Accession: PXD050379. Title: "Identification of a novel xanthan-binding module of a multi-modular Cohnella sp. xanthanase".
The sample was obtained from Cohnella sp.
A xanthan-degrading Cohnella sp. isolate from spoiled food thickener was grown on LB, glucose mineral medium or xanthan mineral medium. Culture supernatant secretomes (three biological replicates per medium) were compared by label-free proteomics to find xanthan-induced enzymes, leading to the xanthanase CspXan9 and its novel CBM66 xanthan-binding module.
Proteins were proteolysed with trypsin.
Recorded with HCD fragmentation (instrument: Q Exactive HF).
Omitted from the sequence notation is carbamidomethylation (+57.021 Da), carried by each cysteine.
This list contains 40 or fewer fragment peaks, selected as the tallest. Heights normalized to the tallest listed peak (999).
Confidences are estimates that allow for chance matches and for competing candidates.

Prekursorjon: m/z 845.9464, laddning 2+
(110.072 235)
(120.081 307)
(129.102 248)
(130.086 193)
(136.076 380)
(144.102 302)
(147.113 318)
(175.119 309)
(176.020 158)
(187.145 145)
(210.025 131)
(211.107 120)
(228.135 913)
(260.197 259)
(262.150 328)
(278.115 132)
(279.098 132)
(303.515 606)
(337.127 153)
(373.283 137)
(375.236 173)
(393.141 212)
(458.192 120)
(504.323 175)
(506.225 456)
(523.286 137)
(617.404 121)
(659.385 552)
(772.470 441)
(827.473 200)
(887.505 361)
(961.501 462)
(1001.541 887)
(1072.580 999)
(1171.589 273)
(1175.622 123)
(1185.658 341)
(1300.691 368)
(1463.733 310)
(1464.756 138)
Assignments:
136.076: imm(Y)
175.119: y1
211.107: b2-NH3
228.135: b2
262.150: y2
278.115: internal NY
279.098: internal YD
375.236: y3
393.141: internal NYD
506.225: b4
659.385: y6
772.470: y7
887.505: y8
1001.541: y9
1072.580: y10
1185.658: y11
1300.691: y12
Rank 1: LNYDLANDLGNLLSR
Certainty: 99%
Mods: none
Monoisotopic mass: 1689.8686 Da
Precursor mass error: +5.7 ppm
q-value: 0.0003
Residues whose order the peaks leave open: L1-N2, G10-L12